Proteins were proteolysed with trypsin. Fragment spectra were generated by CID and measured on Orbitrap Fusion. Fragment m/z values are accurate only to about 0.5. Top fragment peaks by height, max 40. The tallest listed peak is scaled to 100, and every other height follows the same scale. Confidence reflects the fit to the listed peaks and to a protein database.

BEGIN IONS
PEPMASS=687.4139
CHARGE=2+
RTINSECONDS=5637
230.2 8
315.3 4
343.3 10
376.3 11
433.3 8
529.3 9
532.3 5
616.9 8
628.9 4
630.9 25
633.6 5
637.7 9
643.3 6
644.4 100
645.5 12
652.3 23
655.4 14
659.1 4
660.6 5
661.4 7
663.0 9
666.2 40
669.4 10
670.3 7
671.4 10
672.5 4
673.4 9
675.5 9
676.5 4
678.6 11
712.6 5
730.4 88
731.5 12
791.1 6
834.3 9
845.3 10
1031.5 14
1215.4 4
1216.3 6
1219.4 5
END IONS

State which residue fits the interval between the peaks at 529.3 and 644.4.
The gap is 115.1, which matches aspartate (D), residue mass 115.0.

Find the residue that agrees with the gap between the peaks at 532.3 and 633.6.
gap=101.3; residue=threonine (T); residue mass=101.0

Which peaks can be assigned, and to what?
376.3 → y1 +K[+229.1629]
433.3 → y2 +G
532.3 → y3 +V
633.6 → y4 +T
730.4 → y5 +P
845.3 → y6 +D
1031.5 → y7 +W
343.3 → b1 +[+229.1629]-L
529.3 → b2 +W
644.4 → b3 +D
712.6 → y5-H2O
315.3 → a1
678.6 → prec-H2O++
645.5 → b3 13C
731.5 → y5 13C

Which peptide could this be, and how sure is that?
[+229.1629]-LWDPTVGK[+229.1629] (confidence 0.99)

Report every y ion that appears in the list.
y1, y2, y3, y4, y5, y6 and y7.

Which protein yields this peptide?
Peroxisomal targeting signal 2 receptor (PEX7, O00628), residues 139 to 146.

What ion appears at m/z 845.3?
mz=845.3; ion=y6; description=the last 6 residues (DPTVGK), charge 1+

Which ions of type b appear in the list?
b1, b2 and b3.